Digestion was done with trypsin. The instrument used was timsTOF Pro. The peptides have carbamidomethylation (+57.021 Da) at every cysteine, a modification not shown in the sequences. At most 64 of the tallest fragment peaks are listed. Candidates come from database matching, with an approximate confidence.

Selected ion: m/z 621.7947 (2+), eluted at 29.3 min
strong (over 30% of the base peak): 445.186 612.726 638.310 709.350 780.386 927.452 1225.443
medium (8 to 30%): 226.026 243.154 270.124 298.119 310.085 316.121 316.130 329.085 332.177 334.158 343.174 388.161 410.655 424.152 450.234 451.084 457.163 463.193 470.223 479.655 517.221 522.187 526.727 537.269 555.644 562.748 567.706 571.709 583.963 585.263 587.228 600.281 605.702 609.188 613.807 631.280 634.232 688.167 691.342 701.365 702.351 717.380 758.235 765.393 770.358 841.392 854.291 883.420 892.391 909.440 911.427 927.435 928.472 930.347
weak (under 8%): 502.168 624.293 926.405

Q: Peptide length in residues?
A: Its length is 11 residues.

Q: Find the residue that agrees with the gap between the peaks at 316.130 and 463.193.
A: Taking the difference yields 147.063, in agreement with phenylalanine (F), residue mass 147.068.

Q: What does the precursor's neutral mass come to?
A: The m/z less the proton mass (1.00728), all multiplied by 2, is 1241.575 Da.

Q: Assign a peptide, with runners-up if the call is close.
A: EWFAATSSSTR
Probability: 0.99

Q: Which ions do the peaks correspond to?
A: 780.39 y(8) | 709.35 y(7) | 638.31 y(6) | 927.45 y(9) | 445.19 b(3)-H2O | 537.27 y(5) | 298.12 b(2)-H2O | 463.19 b(3) | 316.13 b(2) | 691.34 y(7)-H2O | 909.44 y(9)-H2O | 450.23 y(4)

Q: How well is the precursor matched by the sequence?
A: Using the theoretical m/z of 621.7911, one obtains an error of +5.8 ppm.

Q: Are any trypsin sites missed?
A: Missed cleavages: none.

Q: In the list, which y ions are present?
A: y4, y5, y6, y7, y8 and y9.

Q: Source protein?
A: Secreted protease sapA (sapA, A0A0H3C6K3), residues 285 to 295.